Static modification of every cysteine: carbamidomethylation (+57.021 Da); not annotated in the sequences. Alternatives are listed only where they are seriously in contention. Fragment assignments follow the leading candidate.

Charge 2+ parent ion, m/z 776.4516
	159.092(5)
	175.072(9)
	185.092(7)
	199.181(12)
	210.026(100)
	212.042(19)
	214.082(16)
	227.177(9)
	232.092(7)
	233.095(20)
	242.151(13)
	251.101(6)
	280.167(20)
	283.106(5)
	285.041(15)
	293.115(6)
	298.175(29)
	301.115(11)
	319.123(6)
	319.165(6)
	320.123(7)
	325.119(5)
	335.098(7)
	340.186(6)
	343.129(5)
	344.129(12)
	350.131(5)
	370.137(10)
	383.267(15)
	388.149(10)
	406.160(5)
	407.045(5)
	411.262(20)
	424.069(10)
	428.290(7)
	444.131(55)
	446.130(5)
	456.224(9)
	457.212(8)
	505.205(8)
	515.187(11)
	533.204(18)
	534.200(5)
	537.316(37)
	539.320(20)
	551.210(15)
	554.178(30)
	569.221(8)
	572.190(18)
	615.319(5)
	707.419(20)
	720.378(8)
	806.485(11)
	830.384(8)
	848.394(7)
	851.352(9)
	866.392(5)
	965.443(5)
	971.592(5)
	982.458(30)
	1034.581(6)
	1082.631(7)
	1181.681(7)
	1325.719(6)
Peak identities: 537.316 (y5), 707.419 (y7 +GI), 806.485 (y8 +V), 1034.581 (y10 +DL), 1181.681 (y11 +F), 1325.719 (y13 +GS), 227.177 (b2 +LL), 615.319 (b6-H2O), 199.181 (a2)
Best hit: LLGSFDLVGIPPAPR
P(correct): 90%
PTMs: none
Chemical formula: C73H118N18O19
Monoisotopic mass: 1550.8821 Da
Explained intensity: 14%
Backbone bonds with an ion: 6 of 14
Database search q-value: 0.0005
Precursor neutral mass: 1550.889 Da

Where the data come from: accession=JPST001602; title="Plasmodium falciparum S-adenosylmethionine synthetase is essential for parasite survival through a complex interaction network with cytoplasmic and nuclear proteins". Conditions of this sample: organism: Plasmodium falciparum; strain: NF54; extract: streptavidin pull-down of biotinylated proteins; method: nanoLC-MS/MS Orbitrap Exploris 480 DDA positive mode. The proteins underwent trypsin digestion. Fragmentation technique: HCD.